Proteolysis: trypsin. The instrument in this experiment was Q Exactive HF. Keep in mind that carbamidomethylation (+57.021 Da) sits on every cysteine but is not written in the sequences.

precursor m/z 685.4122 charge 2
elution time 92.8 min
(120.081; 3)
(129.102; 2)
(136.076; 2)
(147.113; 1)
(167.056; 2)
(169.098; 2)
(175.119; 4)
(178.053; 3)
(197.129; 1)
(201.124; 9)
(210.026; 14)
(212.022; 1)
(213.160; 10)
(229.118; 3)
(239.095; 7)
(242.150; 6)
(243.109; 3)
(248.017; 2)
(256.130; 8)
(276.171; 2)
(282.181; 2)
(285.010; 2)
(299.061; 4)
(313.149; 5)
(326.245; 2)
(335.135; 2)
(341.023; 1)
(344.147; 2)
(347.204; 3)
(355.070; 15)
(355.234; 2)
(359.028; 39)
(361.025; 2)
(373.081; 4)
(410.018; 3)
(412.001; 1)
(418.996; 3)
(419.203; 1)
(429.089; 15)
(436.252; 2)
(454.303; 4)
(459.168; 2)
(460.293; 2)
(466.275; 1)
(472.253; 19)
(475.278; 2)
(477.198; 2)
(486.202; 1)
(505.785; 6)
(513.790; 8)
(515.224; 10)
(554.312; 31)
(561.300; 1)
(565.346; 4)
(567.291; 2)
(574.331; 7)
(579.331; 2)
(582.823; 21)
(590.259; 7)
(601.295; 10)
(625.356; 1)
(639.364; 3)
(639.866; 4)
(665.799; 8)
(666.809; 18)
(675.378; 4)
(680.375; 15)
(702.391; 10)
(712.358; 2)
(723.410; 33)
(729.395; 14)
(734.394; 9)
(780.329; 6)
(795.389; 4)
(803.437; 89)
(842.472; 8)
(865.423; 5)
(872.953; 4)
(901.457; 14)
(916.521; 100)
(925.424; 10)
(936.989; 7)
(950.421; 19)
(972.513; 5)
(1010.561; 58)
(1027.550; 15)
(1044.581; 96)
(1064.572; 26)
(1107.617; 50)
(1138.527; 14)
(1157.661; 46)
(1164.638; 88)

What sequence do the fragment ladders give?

The precursor at m/z 685.4122 with charge 2+ has a neutral mass of 1368.810 Da.

y ladder, starting at 19.018 for water plus a proton, read from the C-terminus:
y1 175.119: +156.101 = R
y3 347.204: +172.085 = possibly A + T
y4 460.293: +113.089 = L/I
y5 574.331: +114.038 = N
y6 702.391: +128.060 = Q
y7 803.437: +101.046 = T
y8 916.521: +113.084 = L/I
y9 1044.581: +128.060 = Q
y10 1157.661: +113.080 = L/I
From the final y ion to the full peptide (MH+): 212.16 = possibly L/I + V

We read the b series from the N-terminus, starting from a proton (1.007):
b2 213.160: +212.153 = possibly L/I + V
b3 326.245: +113.085 = L/I
b4 454.303: +128.058 = Q

That gives [212.153]LQLTQNL[172.085]R; these steps do not settle the rest. I and L are not distinguished.

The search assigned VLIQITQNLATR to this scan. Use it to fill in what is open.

VL accounts for the 212.153 gap (calc. 212.152).
AT accounts for the 172.085 gap (calc. 172.085).
Calculated mass 1368.809 Da; observed 1368.810 Da.

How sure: very high, 99%
Labelled peaks: {"175.12": "y1+", "213.16": "b2+", "326.25": "b3+", "347.20": "y3+", "355.23": "int(LIQ)", "454.30": "b4+", "460.29": "y4+", "513.79": "y9-H2O++", "574.33": "y5+", "579.33": "y10++", "702.39": "y6+", "803.44": "y7+", "916.52": "y8+", "1027.55": "y9-NH3+", "1044.58": "y9+", "1157.66": "y10+"}